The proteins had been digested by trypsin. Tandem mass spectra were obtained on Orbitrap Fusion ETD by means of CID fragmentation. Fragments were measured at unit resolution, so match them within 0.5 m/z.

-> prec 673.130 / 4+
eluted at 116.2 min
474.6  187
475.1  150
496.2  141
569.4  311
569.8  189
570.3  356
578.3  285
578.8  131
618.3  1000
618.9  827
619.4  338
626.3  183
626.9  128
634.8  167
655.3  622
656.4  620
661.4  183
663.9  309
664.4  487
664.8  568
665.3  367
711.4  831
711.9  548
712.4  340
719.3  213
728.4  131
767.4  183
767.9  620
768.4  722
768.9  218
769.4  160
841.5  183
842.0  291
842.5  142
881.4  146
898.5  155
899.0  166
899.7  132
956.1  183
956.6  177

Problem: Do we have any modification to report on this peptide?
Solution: Yes, it has an iTRAQ 8-plex tag on K2 and an iTRAQ 8-plex tag on K12.

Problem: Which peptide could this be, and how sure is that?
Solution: {"FK[+304.2054]EANNFLWPFK[+304.2054]LSSPR": 0.99}

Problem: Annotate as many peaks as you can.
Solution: 578.3 [b7(2+)], 618.3 [y8(2+)], 634.8 [b8(2+)], 711.4 [y9(2+) or b12(3+)], 768.4 [y10(2+)], 899.0 [y12(2+)]

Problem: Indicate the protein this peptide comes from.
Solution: Large ribosomal subunit protein uL30 (RPL7, P18124), residues 201 to 217.